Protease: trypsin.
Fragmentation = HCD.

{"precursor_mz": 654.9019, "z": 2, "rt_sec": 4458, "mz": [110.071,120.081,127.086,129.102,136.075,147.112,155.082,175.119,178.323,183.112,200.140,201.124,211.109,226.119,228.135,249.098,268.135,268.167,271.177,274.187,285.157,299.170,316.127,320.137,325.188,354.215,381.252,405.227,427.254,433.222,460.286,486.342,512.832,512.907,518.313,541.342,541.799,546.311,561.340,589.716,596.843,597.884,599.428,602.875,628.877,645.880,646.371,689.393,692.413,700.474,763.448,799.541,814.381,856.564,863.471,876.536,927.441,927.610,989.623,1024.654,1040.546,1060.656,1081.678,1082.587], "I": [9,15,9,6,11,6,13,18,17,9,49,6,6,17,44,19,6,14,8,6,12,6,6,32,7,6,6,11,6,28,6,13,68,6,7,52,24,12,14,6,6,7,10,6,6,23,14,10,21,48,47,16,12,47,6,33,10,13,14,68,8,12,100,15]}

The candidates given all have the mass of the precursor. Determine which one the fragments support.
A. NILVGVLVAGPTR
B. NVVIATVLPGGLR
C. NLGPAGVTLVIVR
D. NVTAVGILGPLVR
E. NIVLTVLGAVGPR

Option C.

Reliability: 0.99
Peak annotations: 127.086 internal GP-CO, 155.082 internal GP, 175.119 y1, 183.112 internal VT-H2O, 200.140 a2, 201.124 internal VT, 211.109 b2-NH3, 226.119 internal GPA, 228.135 b2, 268.167 internal LGP, 274.187 y2, 285.157 b3, 325.188 internal PAGV, 486.342 y4, 512.832 y10^2, 541.342 y11^2, 597.884 y12^2, 599.428 y5, 700.474 y6, 799.541 y7, 856.564 y8, 927.610 y9, 1024.654 y10, 1081.678 y11